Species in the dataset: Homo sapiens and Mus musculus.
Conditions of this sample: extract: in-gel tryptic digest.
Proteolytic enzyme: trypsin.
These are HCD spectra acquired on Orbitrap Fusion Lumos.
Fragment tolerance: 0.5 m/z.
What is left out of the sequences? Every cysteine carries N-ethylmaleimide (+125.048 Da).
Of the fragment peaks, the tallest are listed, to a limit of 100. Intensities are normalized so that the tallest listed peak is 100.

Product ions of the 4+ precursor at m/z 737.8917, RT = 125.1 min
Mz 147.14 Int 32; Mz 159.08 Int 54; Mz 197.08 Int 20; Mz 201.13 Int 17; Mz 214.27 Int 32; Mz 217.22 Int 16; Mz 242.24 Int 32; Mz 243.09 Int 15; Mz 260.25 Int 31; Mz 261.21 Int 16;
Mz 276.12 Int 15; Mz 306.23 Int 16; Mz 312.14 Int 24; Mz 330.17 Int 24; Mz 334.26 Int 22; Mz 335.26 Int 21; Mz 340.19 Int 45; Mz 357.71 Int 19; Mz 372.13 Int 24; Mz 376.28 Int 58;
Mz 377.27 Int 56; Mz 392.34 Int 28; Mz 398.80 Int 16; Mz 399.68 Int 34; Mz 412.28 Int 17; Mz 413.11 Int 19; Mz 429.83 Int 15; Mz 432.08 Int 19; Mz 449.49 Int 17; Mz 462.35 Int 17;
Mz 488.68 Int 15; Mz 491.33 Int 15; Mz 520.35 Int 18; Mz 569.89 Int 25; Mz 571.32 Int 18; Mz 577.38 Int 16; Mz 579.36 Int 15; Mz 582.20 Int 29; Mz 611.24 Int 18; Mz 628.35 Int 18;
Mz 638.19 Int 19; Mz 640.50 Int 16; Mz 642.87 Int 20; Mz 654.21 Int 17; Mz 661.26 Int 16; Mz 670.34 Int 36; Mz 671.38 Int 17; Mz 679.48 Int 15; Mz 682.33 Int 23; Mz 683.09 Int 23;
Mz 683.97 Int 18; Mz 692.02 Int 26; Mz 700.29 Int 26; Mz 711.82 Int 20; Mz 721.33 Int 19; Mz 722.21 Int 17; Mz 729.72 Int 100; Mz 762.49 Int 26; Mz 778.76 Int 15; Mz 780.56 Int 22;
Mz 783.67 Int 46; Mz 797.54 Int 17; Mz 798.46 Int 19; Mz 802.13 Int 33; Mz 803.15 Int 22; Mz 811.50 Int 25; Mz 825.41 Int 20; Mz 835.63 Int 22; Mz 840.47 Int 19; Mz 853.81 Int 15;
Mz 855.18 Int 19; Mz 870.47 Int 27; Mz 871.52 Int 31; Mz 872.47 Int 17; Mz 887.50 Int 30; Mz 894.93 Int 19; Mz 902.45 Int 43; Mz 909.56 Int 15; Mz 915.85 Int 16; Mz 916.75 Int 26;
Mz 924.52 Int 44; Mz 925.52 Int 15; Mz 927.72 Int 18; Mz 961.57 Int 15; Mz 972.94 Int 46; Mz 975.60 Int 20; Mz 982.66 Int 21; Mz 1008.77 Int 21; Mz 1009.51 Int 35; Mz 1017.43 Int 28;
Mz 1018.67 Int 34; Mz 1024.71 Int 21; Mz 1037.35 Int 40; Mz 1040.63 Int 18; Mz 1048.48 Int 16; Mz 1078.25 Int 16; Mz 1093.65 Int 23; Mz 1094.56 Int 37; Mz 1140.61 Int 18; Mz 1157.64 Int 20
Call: ECANGYLELLDHVLLTLQKPSPELK [secure, 99%]
Formula: C133H214N32O41S | Bonds covered: 9 of 24
Explained peaks:
729.72 → y19+++
972.94 → y17++
340.19 → b2-H2O
1037.35 → y18++
670.34 → y6
802.13 → y14++
147.14 → y1
242.24 → y2-H2O
260.25 → y2
582.20 → b5-H2O
330.17 → a2
1093.65 → y19++
798.46 → y7
1140.61 → y10
671.38 → y6 iso1
909.56 → y8-NH3